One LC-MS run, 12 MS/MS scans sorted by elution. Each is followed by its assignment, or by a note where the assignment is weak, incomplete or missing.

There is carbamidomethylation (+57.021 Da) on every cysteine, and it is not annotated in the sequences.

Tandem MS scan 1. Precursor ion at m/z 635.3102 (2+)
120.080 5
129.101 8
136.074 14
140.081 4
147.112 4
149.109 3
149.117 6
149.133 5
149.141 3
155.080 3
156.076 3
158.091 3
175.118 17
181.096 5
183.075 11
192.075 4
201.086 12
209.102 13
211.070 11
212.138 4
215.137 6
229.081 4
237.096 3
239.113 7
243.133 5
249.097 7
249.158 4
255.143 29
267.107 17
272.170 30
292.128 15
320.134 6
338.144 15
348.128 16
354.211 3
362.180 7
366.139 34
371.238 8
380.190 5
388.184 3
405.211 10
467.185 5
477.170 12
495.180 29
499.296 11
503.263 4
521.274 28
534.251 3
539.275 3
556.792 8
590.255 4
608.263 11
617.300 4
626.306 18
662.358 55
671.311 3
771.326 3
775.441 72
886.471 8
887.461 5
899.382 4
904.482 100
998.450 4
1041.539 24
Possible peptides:
1) [Acetyl]-DAHEIYQVPR, probability 85%
2) none of these, probability 15%
Explained intensity: 87%
Cleavages seen: 9 of 9
Order not shown by the fragments: none
What each peak is: [(904.482, "y7"), (775.441, "y6"), (662.358, "y5"), (366.139, "b3"), (272.170, "y2"), (255.143, "y2-NH3"), (495.180, "b4"), (521.274, "y8²⁺"), (1041.539, "y8"), (626.306, "prec-H2O²⁺"), (175.118, "y1"), (267.107, "int HE"), (348.128, "b3-H2O"), (338.144, "a3"), (292.128, "int YQ"), (136.074, "Imm-Y"), (209.102, "int AH"), (477.170, "b4-H2O"), (201.086, "a2"), (608.263, "b5"), (499.296, "y4"), (211.070, "b2-H2O"), (405.211, "int IYQ"), (556.792, "y9²⁺"), (886.471, "y7-H2O"), (371.238, "y3"), (239.113, "int HE-CO"), (362.180, "int HEI-H2O"), (249.097, "int HE-H2O"), (215.137, "int EI-CO"), (467.185, "a4"), (380.190, "int HEI"), (887.461, "y7-NH3"), (243.133, "int EI"), (229.081, "b2"), (590.255, "b5-H2O"), (899.382, "b7"), (998.450, "b8"), (158.091, "y1-NH3"), (771.326, "b6"), (354.211, "y3-NH3"), (534.251, "int EIYQ")]

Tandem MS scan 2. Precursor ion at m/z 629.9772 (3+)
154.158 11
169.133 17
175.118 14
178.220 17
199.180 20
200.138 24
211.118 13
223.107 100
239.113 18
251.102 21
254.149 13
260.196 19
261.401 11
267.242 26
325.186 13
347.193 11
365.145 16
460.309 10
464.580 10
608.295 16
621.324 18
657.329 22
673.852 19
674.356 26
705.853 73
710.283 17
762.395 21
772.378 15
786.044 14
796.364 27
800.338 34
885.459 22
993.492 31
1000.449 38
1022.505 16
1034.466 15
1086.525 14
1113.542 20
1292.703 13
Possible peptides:
1) SYNLPVGAHLM[Oxidation]VENGE[Methyl]K, probability 35%
2) none of these, probability 65%
What each peak is: [(223.107, "a2"), (705.853, "y13²⁺"), (674.356, "b6"), (657.329, "y12²⁺"), (762.395, "y14²⁺"), (251.102, "b2"), (673.852, "y13-CH4SO²⁺"), (365.145, "b3"), (772.378, "y7-CH4SO"), (1086.525, "y9"), (254.149, "int PVG"), (325.186, "int NLP"), (347.193, "y3")]

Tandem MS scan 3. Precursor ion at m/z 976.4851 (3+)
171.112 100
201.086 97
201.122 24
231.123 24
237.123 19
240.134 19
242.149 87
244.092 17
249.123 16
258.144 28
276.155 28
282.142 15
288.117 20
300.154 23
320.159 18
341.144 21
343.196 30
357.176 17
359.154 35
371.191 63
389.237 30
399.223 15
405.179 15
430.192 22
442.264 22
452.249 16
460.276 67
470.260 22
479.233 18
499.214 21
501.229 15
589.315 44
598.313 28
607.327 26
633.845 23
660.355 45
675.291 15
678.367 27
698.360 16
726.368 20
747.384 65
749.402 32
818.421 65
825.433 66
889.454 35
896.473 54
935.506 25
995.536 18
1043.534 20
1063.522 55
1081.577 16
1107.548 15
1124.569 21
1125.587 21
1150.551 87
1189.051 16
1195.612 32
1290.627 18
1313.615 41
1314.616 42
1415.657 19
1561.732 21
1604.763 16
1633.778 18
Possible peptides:
1) GIAEVFAKHGANVAFTYSSSAASAEALEK selected as M+1, probability 99%
Explained intensity: 66%
Cleavages seen: 18 of 28
Order not shown by the fragments: G1-I2, F6-A11, V13-A14, F15-T16, E28-K29
What each peak is: [(171.112, "b2"), (201.086, "int AE"), (242.149, "b3"), (1150.551, "y12"), (460.276, "y4"), (747.384, "y7"), (818.421, "y8"), (371.191, "b4"), (1063.522, "y11"), (660.355, "y6"), (589.315, "y5"), (1314.616, "y13 iso1"), (1313.615, "y13"), (359.154, "int ASAE"), (889.454, "y9"), (1195.612, "b12"), (389.237, "y3"), (343.196, "a4"), (258.144, "y2-H2O"), (598.313, "b12²⁺"), (276.155, "y2"), (935.506, "b9-H2O"), (300.154, "int AEV"), (442.264, "y4-H2O"), (470.260, "b5"), (499.214, "int FTYS"), (1561.732, "y15"), (288.117, "int SAE"), (320.159, "int AFT"), (1081.577, "b11"), (452.249, "b5-H2O"), (249.123, "int FT"), (282.142, "int AEV-H2O")]

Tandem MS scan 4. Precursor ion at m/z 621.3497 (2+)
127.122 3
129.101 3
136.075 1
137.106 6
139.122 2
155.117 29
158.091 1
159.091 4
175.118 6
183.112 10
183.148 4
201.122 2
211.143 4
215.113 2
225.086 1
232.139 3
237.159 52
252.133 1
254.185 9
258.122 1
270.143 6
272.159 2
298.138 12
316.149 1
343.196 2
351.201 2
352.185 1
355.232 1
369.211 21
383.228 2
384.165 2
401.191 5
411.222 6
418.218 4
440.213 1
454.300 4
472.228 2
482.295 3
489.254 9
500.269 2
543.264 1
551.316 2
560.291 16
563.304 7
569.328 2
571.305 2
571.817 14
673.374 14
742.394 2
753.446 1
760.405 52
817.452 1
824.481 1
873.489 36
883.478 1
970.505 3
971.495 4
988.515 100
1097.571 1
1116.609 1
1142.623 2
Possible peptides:
1) [Delta:H(2)C(2)]-VKDISLAAWGR, probability 75%
2) none of these, probability 25%
What each peak is: [(988.515, "y9"), (760.405, "y7"), (237.159, "b2-NH3"), (873.489, "y8"), (369.211, "b3"), (560.291, "y5"), (673.374, "y6"), (298.138, "int DIS-H2O"), (183.112, "int IS-H2O"), (489.254, "y4"), (254.185, "b2"), (175.118, "y1"), (401.191, "y3-NH3"), (454.300, "a4"), (159.091, "Imm-W"), (418.218, "y3"), (971.495, "y9-NH3"), (482.295, "b4"), (970.505, "y9-H2O"), (232.139, "y2"), (343.196, "int SLAA"), (551.316, "b5-H2O"), (351.201, "b3-H2O"), (472.228, "y4-NH3"), (215.113, "y2-NH3"), (272.159, "int SLA"), (742.394, "y7-H2O"), (569.328, "b5"), (201.122, "int IS"), (316.149, "int DIS"), (258.122, "int AW"), (158.091, "y1-NH3"), (1116.609, "y10"), (543.264, "y5-NH3"), (352.185, "b3-NH3"), (753.446, "b7"), (824.481, "b8")]

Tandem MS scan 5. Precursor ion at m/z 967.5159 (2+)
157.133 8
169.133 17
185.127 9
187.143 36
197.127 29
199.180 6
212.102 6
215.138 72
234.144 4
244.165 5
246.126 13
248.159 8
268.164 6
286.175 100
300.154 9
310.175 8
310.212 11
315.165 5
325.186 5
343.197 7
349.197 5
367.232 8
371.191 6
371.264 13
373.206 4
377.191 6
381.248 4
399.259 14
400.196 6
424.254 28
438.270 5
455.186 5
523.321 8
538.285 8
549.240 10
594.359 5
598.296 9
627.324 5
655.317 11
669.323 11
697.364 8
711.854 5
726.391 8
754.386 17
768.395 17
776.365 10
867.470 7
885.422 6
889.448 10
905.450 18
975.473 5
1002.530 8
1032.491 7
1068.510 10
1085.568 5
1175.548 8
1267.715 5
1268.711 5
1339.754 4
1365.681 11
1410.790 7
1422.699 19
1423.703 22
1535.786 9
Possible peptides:
1) TLAIIGPSLYHVMFE[Methyl]TK, probability 90%
Explained intensity: 60%
Cleavages seen: 11 of 16
Order not shown by the fragments: T1-L2, P7-L9, F14-E15, T16-K17
What each peak is: [(286.175, "b3"), (215.138, "b2"), (187.143, "a2"), (197.127, "b2-H2O"), (1423.703, "y12 iso1"), (1422.699, "y12"), (905.450, "y7"), (768.395, "y6"), (399.259, "b4"), (371.264, "a4"), (1365.681, "y11"), (669.323, "y5"), (1068.510, "y8"), (1535.786, "y13"), (598.296, "int PSLYH"), (185.127, "int LA"), (697.364, "int PSLYHV"), (538.285, "y4"), (157.133, "int LA-CO"), (248.159, "y2"), (400.196, "int YHV"), (268.164, "b3-H2O"), (711.854, "y12²⁺"), (373.206, "y3-H2O"), (381.248, "b4-H2O")]

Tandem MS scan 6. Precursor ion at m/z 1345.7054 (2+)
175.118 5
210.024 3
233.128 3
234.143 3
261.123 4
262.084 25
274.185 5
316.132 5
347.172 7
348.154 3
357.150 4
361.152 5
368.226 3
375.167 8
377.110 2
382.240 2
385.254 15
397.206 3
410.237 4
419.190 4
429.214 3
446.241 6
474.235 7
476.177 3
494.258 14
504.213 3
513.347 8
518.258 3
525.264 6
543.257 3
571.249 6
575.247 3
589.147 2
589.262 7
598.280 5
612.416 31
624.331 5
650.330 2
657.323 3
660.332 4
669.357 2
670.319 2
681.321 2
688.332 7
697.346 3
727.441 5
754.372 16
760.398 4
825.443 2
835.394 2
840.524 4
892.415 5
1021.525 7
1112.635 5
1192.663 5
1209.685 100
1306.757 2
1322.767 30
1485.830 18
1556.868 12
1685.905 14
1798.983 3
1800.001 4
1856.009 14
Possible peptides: no reliable match

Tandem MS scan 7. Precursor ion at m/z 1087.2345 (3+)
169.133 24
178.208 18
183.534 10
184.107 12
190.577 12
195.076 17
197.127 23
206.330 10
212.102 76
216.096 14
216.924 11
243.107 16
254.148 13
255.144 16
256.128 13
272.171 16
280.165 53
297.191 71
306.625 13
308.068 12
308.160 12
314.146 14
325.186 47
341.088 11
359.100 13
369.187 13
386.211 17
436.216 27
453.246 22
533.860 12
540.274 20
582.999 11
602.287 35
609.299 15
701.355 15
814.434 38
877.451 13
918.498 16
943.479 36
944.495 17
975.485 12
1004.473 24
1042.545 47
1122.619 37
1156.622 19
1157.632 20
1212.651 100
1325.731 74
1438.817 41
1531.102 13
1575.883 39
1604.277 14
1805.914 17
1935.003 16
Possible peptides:
1) [Delta:H(2)C(2)]-QGIQSCVFAPVIKDDHLLGIVELVSENPR, probability 90%
Explained intensity: 68%
Cleavages seen: 17 of 28
Order not shown by the fragments: Q1-G2, C6-F8, A9-K13, G19-I20, S25-E26, P28-R29
What each peak is: [(1212.651, "y11"), (212.102, "b2"), (1325.731, "y12"), (297.191, "a3"), (1042.545, "y9"), (325.186, "b3"), (1438.817, "y13"), (1575.883, "y14"), (814.434, "y7"), (943.479, "y8"), (602.287, "y5"), (436.216, "b4-NH3"), (169.133, "int PV-CO"), (197.127, "int PV"), (453.246, "b4"), (540.274, "b5"), (1157.632, "y21²⁺"), (1805.914, "y16"), (386.211, "y3"), (195.076, "b2-NH3"), (272.171, "y2"), (1935.003, "b17"), (255.144, "y2-NH3"), (701.355, "y6"), (216.096, "int QS"), (369.187, "y3-NH3"), (308.160, "b3-NH3"), (184.107, "a2")]

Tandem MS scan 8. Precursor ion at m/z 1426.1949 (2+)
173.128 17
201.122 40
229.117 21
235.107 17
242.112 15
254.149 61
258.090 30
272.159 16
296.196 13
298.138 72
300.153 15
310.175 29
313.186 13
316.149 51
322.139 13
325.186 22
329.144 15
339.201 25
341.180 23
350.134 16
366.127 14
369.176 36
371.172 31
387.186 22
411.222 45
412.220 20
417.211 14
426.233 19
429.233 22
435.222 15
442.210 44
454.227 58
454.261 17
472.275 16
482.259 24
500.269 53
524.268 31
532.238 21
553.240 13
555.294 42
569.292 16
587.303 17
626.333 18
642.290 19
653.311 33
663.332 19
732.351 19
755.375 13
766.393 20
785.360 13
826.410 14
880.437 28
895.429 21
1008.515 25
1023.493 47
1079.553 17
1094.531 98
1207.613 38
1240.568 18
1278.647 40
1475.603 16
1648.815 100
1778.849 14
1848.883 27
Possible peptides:
1) DLSLAYSPGVAEPCLAIAE[Methyl]NIEDVYK, probability 90%
Explained intensity: 74%
Cleavages seen: 16 of 25
Order not shown by the fragments: D1-L2, S7-V10, A11-E12, P13-L15, D23-V24, Y25-K26
What each peak is: [(1648.815, "y14"), (1094.531, "y9"), (298.138, "b3-H2O"), (254.149, "int PGV"), (454.227, "int PGVAE"), (500.269, "b5"), (316.149, "b3"), (1023.493, "y8"), (411.222, "b4-H2O"), (442.210, "int PCLA"), (555.294, "int PCLAI"), (1278.647, "y11"), (201.122, "a2"), (1207.613, "y10"), (653.311, "y5"), (371.172, "int PCL"), (524.268, "y4"), (258.090, "int PC"), (310.175, "y2"), (880.437, "y7"), (1848.883, "y16"), (482.259, "b5-H2O"), (341.180, "int SPGV"), (429.233, "b4"), (325.186, "int PGVA"), (229.117, "b2"), (766.393, "y6"), (732.351, "b7-H2O"), (663.332, "b6"), (626.333, "int PCLAIA"), (235.107, "int AY"), (472.275, "a5"), (272.159, "int SLA"), (242.112, "int SPG"), (300.153, "int VAE"), (329.144, "int AE[Methyl]N"), (435.222, "int SLAY"), (322.139, "int AYS")]

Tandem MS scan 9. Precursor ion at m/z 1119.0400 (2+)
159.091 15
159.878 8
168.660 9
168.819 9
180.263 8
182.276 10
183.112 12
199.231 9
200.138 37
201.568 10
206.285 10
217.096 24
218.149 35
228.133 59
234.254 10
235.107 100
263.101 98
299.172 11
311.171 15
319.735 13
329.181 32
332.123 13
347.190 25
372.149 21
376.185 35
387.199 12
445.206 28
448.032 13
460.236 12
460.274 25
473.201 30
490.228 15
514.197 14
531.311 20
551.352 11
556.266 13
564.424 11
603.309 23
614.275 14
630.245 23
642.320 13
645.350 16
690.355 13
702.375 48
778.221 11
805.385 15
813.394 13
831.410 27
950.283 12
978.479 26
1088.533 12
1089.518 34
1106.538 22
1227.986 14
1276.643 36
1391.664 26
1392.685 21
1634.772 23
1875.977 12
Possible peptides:
1) N[Deamidated]FINLGWDGIQFEGNALEAK, probability 98%
Explained intensity: 68%
Cleavages seen: 15 of 19
Order not shown by the fragments: N1-F2, G6-W7, G9-I10, A19-K20
What each peak is: [(235.107, "a2"), (263.101, "b2"), (228.133, "int IN"), (702.375, "y7"), (200.138, "y2-H2O"), (1276.643, "y12"), (218.149, "y2"), (376.185, "b3"), (1089.518, "y10-NH3"), (329.181, "y3-H2O"), (473.201, "b4-NH3"), (831.410, "y8"), (1391.664, "y13"), (978.479, "y9"), (347.190, "y3"), (460.274, "y4"), (603.309, "b5"), (1634.772, "y15"), (1106.538, "y10"), (372.149, "int EGNA"), (531.311, "y5"), (645.350, "y6"), (159.091, "Imm-W"), (490.228, "b4"), (813.394, "y8-H2O"), (642.320, "b6-H2O"), (1088.533, "y10-H2O"), (299.172, "int GIQ")]

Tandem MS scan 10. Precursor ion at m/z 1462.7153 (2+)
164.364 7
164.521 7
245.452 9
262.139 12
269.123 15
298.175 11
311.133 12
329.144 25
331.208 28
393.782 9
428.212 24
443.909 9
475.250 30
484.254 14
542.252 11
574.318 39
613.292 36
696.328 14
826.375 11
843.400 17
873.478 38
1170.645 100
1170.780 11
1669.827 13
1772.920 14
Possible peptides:
1) [Acetyl]-ATNVNATFFALDSM[Oxidation]NVPTVWIVGGVDK, probability 40%
2) none of these, probability 60%
What each peak is: [(1170.645, "y11"), (574.318, "y6"), (873.478, "y8"), (613.292, "b6"), (475.250, "y5"), (329.144, "b3"), (428.212, "b4"), (843.400, "b8-H2O"), (696.328, "b7-H2O"), (484.254, "int PTVW"), (311.133, "b3-H2O"), (262.139, "y2"), (298.175, "int VPT"), (542.252, "b5")]

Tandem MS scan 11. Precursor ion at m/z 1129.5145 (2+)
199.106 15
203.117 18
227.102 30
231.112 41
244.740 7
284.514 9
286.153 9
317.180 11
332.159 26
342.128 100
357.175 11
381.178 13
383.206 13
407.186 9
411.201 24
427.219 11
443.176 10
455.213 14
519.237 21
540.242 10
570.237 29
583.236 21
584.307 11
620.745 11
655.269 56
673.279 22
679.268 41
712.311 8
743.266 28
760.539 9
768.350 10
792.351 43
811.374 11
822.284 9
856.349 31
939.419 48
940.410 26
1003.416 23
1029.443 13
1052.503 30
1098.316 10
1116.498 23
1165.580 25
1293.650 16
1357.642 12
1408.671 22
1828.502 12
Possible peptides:
1) [Delta:H(2)C(2)]-FGTPEDIDGALLFLCSDM[Oxidation]SK, probability 85%
2) none of these, probability 15%
Explained intensity: 79%
Cleavages seen: 11 of 19
Order not shown by the fragments: F1-G2, P4-D6, I7-D8, G9-A10, S16-D17, M18-K20
What each peak is: [(342.128, "int PED"), (655.269, "b6-H2O"), (939.419, "y8-CH4SO"), (792.351, "y7-CH4SO"), (679.268, "y6-CH4SO"), (231.112, "b2"), (856.349, "y7"), (1052.503, "y9-CH4SO"), (570.237, "int PEDID"), (743.266, "y6"), (332.159, "b3"), (1165.580, "y10-CH4SO"), (411.201, "b4-H2O"), (1003.416, "y8"), (1116.498, "y9"), (1408.671, "y13-CH4SO"), (673.279, "b6"), (519.237, "y5-CH4SO"), (583.236, "y5"), (203.117, "a2"), (1293.650, "y12-CH4SO"), (455.213, "int PEDI"), (1029.443, "b10"), (381.178, "y3"), (1357.642, "y12"), (317.180, "y3-CH4SO"), (357.175, "int IDGA"), (540.242, "b5-H2O"), (768.350, "b7-H2O"), (443.176, "int TPED")]

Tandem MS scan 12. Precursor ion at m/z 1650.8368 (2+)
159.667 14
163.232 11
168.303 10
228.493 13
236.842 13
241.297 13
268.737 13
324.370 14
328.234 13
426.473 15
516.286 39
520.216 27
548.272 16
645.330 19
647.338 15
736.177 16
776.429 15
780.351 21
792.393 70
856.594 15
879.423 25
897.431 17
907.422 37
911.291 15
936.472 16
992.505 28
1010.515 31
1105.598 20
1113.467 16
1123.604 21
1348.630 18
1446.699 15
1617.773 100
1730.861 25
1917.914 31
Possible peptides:
1) ASFLEVSYLLIFGELPTAAQLEDFENNIR selected as M+1, probability 90%
Explained intensity: 60%
Cleavages seen: 12 of 28
Order not shown by the fragments: A1-E5, S7-Y8, I11-E14, P16-A18, A19-E22, N26-R29
What each peak is: [(1617.773, "y14"), (792.393, "y6"), (516.286, "y4"), (907.422, "y7"), (1010.515, "b9"), (992.505, "b9-H2O"), (879.423, "b8-H2O"), (1730.861, "y15"), (1123.604, "b10"), (1105.598, "b10-H2O"), (645.330, "y5"), (1348.630, "y11"), (897.431, "b8"), (548.272, "b5"), (647.338, "b6")]

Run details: The biological source of the sample is Flavobacterium johnsoniae UW101. The sample: strain: UW101; material: soluble fraction; extract: SDS-PAGE gel bands, trypsin digest. For digestion, trypsin was used. The mass spectrometer was Orbitrap Fusion Lumos.